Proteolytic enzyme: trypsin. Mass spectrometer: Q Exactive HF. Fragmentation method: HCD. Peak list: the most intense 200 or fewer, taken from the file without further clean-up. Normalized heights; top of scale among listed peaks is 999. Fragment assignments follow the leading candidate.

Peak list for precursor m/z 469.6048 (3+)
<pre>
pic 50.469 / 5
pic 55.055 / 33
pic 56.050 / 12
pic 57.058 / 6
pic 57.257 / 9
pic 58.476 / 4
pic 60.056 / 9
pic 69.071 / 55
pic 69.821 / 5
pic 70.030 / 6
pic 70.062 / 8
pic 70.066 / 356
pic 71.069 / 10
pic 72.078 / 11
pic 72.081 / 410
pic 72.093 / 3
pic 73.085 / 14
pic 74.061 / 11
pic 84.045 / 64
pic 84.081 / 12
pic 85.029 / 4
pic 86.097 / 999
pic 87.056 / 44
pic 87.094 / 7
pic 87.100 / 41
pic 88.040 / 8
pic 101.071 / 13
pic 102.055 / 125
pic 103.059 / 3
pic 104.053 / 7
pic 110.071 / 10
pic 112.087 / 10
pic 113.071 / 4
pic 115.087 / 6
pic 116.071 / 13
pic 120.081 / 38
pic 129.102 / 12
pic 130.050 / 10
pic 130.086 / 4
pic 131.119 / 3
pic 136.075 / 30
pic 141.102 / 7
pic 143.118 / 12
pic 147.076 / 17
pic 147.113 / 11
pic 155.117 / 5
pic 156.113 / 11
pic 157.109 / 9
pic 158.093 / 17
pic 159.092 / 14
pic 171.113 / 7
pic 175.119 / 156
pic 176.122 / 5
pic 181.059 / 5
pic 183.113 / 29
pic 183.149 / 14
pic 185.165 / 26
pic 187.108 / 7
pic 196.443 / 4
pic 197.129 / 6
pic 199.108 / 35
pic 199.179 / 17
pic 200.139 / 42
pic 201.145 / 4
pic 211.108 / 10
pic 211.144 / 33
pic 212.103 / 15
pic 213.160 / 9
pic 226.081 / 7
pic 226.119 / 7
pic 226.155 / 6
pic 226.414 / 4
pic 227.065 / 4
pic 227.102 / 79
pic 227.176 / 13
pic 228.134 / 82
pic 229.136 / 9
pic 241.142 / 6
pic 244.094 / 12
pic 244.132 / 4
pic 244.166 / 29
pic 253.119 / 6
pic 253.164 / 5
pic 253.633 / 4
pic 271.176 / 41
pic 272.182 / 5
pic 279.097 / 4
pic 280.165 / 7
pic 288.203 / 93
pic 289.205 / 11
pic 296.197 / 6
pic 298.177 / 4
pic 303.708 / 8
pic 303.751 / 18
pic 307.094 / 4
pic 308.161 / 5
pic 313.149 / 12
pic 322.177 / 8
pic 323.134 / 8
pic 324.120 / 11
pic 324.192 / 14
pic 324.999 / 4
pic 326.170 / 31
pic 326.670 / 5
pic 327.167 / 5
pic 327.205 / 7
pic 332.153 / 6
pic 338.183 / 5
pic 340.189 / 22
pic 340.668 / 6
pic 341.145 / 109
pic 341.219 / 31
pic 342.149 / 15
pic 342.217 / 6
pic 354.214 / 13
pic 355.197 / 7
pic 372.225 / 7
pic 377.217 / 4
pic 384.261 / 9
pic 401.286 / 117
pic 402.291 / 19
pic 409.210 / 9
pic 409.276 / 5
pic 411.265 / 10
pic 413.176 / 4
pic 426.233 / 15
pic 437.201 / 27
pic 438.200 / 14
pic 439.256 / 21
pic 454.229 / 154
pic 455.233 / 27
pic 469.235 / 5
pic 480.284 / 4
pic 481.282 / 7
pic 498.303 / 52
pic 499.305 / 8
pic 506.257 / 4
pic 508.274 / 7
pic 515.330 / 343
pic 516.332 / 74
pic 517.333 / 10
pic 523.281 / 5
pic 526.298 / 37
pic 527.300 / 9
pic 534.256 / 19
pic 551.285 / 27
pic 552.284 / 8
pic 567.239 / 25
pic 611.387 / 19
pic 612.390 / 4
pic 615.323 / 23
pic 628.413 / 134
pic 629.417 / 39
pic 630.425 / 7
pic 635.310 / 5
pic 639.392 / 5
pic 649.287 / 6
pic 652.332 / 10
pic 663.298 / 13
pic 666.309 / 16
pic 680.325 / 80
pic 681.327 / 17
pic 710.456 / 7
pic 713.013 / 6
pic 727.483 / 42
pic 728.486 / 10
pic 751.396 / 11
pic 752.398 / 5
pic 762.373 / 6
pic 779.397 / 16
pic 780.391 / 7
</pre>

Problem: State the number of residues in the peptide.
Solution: Its length is 12 residues.

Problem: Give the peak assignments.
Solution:
m/z 175.119: y1
m/z 288.203: y2
m/z 401.286: y3
m/z 201.145: y3++
m/z 515.330: y4
m/z 628.413: y5
m/z 727.483: y6
m/z 211.144: b2
m/z 340.189: b3
m/z 454.229: b4
m/z 551.285: b5
m/z 680.325: b6
m/z 779.397: b7
m/z 157.109: y1-H2O
m/z 158.093: y1-NH3
m/z 271.176: y2-NH3
m/z 384.261: y3-NH3
m/z 498.303: y4-NH3
m/z 611.387: y5-NH3
m/z 710.456: y6-NH3
m/z 322.177: b3-H2O
m/z 437.201: b4-NH3
m/z 534.256: b5-NH3
m/z 663.298: b6-NH3
m/z 762.373: b7-NH3
m/z 183.149: a2
m/z 426.233: a4
m/z 652.332: a6
m/z 751.396: a7
m/z 185.165: int(VI-CO)
m/z 199.108: int(PE-CO)
m/z 199.179: int(LI-CO)
m/z 200.139: int(IN-CO)
m/z 212.103: int(NP)
m/z 213.160: int(VI)
m/z 226.081: int(EN-H2O)
m/z 227.102: int(PE)
m/z 227.176: int(LI)
m/z 228.134: int(IN)
m/z 244.094: int(EN)
m/z 308.161: int(PEV-H2O)
m/z 323.134: int(PEN-H2O)
m/z 326.170: int(PEV)
m/z 327.205: int(VIN)
m/z 341.145: int(PEN)
m/z 341.219: int(INL)
m/z 438.200: int(PENP)
m/z 439.256: int(PEVI)
m/z 567.239: int(PENPE)
m/z 666.309: int(PENPEV)
m/z 70.066: imm P
m/z 72.081: imm V
m/z 84.045: imm E-H2O
m/z 86.097: imm L/I
m/z 87.056: imm N
m/z 102.055: imm E
m/z 112.087: imm R-NH3
m/z 71.069: imm P M+1
m/z 73.085: imm V M+1
m/z 87.100: imm L/I M+1
m/z 103.059: imm E M+1
m/z 176.122: y1 M+1
m/z 229.136: int(IN) M+1
m/z 272.182: y2-NH3 M+1
m/z 289.205: y2 M+1
m/z 342.149: int(PEN) M+1
m/z 402.291: y3 M+1
m/z 455.233: b4 M+1
m/z 499.305: y4-NH3 M+1
m/z 516.332: y4 M+1
m/z 517.333: y4 M+2
m/z 552.284: b5 M+1
m/z 612.390: y5-NH3 M+1
m/z 629.417: y5 M+1
m/z 630.425: y5 M+2
m/z 681.327: b6 M+1
m/z 728.486: y6 M+1
m/z 752.398: a7 M+1

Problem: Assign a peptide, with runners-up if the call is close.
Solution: LPENPEVINLIR
Est. probability: 0.99
Also possible: none